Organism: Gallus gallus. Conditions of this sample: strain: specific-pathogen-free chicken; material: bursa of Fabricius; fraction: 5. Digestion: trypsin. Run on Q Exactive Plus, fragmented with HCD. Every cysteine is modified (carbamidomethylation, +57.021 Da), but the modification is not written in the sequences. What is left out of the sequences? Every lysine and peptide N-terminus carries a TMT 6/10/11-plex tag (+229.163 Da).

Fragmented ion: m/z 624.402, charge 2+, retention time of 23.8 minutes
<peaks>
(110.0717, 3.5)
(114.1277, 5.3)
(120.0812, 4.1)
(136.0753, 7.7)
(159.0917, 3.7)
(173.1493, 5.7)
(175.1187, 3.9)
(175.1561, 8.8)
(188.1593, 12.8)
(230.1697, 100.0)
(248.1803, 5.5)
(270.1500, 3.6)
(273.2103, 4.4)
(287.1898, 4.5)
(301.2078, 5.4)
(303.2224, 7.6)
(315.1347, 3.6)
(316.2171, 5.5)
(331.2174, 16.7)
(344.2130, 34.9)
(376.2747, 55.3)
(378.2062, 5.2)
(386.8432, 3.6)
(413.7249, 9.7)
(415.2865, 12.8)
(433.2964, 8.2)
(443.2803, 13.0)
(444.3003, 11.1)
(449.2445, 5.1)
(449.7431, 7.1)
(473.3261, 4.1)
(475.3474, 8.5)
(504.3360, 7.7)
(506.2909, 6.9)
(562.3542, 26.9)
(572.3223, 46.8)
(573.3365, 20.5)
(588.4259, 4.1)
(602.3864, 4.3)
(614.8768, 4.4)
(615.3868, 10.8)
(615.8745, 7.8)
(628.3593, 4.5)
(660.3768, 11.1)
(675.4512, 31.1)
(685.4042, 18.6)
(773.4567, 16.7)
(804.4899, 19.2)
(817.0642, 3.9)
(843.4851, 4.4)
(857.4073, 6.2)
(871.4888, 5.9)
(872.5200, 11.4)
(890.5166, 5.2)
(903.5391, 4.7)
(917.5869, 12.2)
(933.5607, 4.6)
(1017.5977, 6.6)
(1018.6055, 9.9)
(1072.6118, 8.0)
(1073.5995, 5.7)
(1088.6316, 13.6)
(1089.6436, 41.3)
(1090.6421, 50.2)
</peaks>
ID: TIESLVK (tentative); or TLESLVK (tentative)
I/L variants: identical fragment masses.
Precursor neutral mass: 1246.789 Da
Peak identities under the best match: 230.1697 whole tag | 376.2747 y1 | 675.4512 y4 | 573.3365 b3 | 804.4899 y5 | 331.2174 b1 | 773.4567 b5 | 917.5869 y6 | 872.5200 b6 | 444.3003 b2 | 660.3768 b4 | 615.3868 precursor-H2O(2+) | 475.3474 y2 | 303.2224 a1 | 588.4259 y3